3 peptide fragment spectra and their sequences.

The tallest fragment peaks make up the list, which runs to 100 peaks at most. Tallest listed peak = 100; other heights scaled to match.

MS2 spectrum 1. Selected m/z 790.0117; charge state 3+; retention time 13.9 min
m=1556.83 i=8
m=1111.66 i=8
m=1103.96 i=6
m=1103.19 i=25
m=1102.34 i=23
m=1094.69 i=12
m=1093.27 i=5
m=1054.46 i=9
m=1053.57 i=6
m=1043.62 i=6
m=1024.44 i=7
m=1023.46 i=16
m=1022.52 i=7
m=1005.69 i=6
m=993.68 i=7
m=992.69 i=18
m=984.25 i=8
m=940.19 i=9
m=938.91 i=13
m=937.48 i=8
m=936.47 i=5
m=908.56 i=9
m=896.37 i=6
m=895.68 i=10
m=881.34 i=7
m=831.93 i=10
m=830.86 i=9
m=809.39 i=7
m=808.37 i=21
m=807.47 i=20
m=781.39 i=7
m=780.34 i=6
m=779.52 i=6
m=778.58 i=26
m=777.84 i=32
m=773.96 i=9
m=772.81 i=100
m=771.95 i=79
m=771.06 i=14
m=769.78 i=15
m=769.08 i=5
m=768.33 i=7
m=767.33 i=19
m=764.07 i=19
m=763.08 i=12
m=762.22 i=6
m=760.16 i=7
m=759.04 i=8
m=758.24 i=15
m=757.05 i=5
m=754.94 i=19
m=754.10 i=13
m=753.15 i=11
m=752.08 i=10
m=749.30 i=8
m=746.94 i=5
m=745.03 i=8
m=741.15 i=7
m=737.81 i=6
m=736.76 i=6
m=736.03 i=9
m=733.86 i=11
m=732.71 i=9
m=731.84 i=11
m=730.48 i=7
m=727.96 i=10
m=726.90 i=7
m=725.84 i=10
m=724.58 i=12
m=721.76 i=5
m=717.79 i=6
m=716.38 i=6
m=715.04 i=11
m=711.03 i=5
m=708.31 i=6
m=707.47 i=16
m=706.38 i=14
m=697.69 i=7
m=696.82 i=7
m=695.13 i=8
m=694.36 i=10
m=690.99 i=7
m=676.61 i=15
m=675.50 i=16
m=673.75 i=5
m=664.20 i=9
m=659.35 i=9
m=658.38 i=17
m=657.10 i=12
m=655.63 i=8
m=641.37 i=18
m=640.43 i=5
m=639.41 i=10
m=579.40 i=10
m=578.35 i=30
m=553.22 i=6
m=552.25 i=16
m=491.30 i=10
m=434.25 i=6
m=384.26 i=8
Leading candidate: APNTPASGAN(deam)GDGSM(ox)SQ(deam)TQSGSTVK
Certainty: 0.85
Alternative assignments: APNTPASGAN(deam)GDGSM(ox)SQTQ(deam)SGSTVK, 0.10
The fragments leave the site open.
What each peak is (best match): 384.26 is b(4) | 434.25 is y(4) | 491.30 is y(5) | 552.25 is b(6) | 553.22 is b(6)+i | 578.35 is y(6) | 579.40 is y(6)+i | 639.41 is b(7) | 640.43 is b(7)+i | 706.38 is y(7) | 749.30 is b(9)-H2O | 767.33 is b(9) | 768.33 is b(9)+i | 781.39 is b(17)²⁺ | 807.47 is y(8) | 831.93 is b(18)²⁺ | 936.47 is y(9) | 1023.46 is y(10) | 1024.44 is y(10)+i | 1043.62 is y(22)²⁺ | 1054.46 is b(12) | 1111.66 is b(24)²⁺

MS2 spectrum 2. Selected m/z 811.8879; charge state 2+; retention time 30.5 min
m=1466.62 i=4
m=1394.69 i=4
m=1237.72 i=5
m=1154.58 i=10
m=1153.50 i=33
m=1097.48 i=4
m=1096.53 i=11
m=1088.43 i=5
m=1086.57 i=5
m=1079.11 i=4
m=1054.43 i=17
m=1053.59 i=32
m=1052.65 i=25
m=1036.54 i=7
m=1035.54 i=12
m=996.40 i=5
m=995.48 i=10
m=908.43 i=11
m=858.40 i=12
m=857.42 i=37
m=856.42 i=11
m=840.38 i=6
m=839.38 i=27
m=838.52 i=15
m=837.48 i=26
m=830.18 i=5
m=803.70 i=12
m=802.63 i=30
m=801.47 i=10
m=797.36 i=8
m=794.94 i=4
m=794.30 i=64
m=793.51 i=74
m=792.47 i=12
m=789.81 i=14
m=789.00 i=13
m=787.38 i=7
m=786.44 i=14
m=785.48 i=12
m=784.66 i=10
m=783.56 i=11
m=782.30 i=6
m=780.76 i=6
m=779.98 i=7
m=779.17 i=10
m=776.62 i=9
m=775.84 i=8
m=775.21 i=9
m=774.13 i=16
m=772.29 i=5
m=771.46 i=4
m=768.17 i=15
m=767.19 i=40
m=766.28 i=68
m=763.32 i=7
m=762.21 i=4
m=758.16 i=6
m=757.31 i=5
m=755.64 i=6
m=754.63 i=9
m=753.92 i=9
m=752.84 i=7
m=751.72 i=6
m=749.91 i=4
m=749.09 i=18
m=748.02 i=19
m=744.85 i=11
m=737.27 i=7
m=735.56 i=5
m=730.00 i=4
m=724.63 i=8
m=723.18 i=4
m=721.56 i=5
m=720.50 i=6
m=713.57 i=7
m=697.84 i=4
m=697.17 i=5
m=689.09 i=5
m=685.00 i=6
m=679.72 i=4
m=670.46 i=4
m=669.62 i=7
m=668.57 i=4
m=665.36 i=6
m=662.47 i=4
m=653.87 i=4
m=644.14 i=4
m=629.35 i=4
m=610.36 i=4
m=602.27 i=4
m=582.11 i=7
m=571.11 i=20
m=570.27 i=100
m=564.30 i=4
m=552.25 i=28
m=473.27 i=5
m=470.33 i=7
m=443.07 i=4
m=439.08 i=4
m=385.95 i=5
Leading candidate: VQ(deam)AAVGTSAAPVPSDN(deam)H
Certainty: 0.98
What each peak is: 470.33 is b(5) | 473.27 is y(4) | 552.25 is y(5)-H2O | 570.27 is y(5) | 571.11 is y(5)+i | 610.36 is b(7)-H2O | 697.84 is y(15)²⁺ | 766.28 is y(7) | 767.19 is y(7)+i | 786.44 is b(9) | 787.38 is b(9)+i | 837.48 is y(8) | 838.52 is y(8)+i | 839.38 is b(10)-H2O | 857.42 is b(10) | 858.40 is b(10)+i | 908.43 is y(9) | 995.48 is y(10) | 996.40 is y(10)+i | 1035.54 is b(12)-H2O | 1053.59 is b(12) | 1054.43 is b(12)+i | 1096.53 is y(11) | 1097.48 is y(11)+i | 1153.50 is y(12) | 1154.58 is y(12)+i | 1237.72 is b(14) | 1394.69 is y(15)

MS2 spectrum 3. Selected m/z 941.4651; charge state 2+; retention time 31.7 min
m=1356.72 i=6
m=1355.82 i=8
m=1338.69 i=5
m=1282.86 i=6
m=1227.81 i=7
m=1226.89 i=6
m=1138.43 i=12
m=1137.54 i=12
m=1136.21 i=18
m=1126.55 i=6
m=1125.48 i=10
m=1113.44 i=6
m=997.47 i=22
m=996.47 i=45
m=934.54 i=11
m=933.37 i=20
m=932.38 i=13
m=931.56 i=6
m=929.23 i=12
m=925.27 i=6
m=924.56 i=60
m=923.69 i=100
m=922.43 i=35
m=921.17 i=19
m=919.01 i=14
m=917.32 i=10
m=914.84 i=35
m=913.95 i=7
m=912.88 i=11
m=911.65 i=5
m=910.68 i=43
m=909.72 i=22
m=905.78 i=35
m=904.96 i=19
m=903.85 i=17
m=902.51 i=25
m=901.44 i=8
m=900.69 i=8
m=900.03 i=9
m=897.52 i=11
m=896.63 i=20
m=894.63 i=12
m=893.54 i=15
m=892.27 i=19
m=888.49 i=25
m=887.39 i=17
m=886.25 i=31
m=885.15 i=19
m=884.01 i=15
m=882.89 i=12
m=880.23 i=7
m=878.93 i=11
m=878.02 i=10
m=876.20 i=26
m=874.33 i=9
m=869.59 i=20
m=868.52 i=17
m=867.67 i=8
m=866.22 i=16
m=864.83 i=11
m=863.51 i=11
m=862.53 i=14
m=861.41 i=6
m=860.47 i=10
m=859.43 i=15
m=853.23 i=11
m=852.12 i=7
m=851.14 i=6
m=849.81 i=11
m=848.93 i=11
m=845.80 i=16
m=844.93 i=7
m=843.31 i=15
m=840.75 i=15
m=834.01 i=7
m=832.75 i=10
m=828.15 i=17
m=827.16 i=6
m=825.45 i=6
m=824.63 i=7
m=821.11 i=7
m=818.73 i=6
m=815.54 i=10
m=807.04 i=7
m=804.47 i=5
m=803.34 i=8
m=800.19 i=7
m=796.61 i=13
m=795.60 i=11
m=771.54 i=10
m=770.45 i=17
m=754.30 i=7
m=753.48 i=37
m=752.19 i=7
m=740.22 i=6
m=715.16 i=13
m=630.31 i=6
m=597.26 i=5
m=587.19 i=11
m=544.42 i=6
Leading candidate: VEQAVETEPEPELRQQ
Certainty: 0.99
What each peak is: 544.42 is y(4) | 740.22 is b(7)-NH3 | 770.45 is y(6) | 771.54 is y(6)+i | 886.25 is b(8) | 887.39 is b(8)+i | 932.38 is parent-H2O²⁺ | 996.47 is y(8) | 997.47 is y(8)+i | 1125.48 is y(9) | 1126.55 is y(9)+i

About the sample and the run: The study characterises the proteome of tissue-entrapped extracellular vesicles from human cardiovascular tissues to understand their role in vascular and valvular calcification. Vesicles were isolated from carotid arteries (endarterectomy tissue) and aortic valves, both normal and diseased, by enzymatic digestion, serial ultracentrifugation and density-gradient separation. Sample details: organism: Homo sapiens; material: carotid artery tissue extracellular vesicles. Digestion of the proteins employed trypsin. Note that the data were acquired on Orbitrap Fusion Lumos with CID fragmentation. Low-resolution MS/MS; allow 0.5 m/z on fragment masses.